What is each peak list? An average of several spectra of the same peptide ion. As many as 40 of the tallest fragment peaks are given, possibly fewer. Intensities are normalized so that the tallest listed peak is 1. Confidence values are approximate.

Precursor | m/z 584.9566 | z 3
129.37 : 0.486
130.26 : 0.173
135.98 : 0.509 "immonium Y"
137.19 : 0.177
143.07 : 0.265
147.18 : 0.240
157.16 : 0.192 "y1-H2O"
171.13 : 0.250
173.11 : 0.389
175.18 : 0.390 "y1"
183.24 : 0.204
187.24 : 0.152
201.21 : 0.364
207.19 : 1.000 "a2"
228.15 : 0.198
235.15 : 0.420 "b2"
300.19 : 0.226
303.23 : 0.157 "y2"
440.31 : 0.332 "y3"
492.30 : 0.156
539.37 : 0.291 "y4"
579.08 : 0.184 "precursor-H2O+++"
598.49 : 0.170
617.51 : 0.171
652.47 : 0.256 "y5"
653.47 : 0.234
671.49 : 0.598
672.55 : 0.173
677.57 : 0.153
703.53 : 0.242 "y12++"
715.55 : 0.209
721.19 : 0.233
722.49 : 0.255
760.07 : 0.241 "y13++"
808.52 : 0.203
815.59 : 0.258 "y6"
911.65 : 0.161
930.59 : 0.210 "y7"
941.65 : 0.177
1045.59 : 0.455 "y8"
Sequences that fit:
  SFLSSSVDDYLVHQR (99%)
Modified residues: none
Calculated monoisotopic mass: 1751.8479 Da
Backbone bonds with an ion: 10 of 14
Residues the ladder does not order: S1-F2, S4-V7

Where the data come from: Sample source (organism): Zea mays. Fragmentation by HCD. The fragment scans are low resolution (about ±0.5 m/z).